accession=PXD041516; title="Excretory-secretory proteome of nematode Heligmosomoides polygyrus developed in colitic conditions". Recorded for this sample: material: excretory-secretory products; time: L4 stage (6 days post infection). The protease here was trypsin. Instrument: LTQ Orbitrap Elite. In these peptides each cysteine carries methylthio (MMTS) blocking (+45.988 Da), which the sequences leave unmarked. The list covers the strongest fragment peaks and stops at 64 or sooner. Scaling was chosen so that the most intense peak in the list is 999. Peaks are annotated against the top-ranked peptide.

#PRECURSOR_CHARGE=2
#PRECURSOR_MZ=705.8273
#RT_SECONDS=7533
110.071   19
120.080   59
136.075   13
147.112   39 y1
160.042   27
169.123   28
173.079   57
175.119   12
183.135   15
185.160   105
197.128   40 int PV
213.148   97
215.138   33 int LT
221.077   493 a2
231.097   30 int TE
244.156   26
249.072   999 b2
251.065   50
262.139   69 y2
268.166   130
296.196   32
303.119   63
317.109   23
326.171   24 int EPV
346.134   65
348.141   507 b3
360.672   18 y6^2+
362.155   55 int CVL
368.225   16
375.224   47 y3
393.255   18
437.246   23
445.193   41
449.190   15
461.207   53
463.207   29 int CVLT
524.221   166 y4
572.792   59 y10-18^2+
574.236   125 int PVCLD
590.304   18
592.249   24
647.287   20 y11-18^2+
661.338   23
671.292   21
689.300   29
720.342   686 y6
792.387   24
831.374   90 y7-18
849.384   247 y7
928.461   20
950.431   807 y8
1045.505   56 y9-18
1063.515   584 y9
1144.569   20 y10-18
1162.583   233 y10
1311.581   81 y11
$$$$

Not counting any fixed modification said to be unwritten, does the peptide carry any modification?
No, none.

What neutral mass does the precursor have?
That works out to 1409.640 Da: (m/z − 1.00728) × 2.

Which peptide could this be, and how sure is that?
VCVLTEPVCLDK
Match probability: 0.99

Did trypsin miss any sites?
There are none.